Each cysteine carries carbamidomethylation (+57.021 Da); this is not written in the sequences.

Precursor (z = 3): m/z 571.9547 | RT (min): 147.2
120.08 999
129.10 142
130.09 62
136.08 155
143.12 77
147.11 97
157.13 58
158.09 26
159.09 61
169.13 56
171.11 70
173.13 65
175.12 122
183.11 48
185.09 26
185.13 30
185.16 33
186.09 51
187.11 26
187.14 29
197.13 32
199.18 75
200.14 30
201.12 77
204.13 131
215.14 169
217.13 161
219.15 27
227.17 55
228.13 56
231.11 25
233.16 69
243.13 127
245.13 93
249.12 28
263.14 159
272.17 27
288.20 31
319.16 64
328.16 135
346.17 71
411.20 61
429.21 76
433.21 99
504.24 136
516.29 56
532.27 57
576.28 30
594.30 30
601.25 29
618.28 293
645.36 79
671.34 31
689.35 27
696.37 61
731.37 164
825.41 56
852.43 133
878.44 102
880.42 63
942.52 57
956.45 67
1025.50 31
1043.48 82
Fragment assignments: 147.11 y1+ | 204.13 y2+ | 319.16 y3+ | 433.21 y4+ | 504.24 y5+ | 618.28 y6+ | 731.37 y7+ | 1025.50 y9+ | 243.13 b2+ | 689.35 b6+ | 129.10 y1-H2O+ | 130.09 y1-NH3+ | 187.11 y2-NH3+ | 601.25 y6-NH3+ | 671.34 b6-H2O+ | 215.14 a2+ | 158.09 NA-CO internal | 186.09 NA internal | 200.14 LN-CO internal | 217.13 PF-CO internal | 228.13 LN internal | 231.11 FT-H2O internal | 245.13 PF internal | 249.12 FT internal | 328.16 PFT-H2O internal | 346.17 PFT internal | 120.08 imm(F)
What it could be: {"IEPFTTFFLNANDGK": 0.99}
Chemical formula: C80H116N18O24; Monoisotopic mass: 1712.8410 Da; Precursor mass error: +0.7 ppm; Bond coverage: 9 of 14; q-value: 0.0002; From protein: Neurobeachin (Nbea, Q9EPN1); Protein's organism: Mus musculus; Residues whose order the peaks leave open: I1-E2, P3-T6

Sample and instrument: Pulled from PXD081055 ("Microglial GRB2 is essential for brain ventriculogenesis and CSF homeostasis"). Sampled organism(s): Mus musculus. The sample: material: whole brain; genotype: wild type (Grb2 fl/fl control). Proteins were digested with trypsin. Spectra were acquired by HCD fragmentation; the instrument was Q Exactive Plus.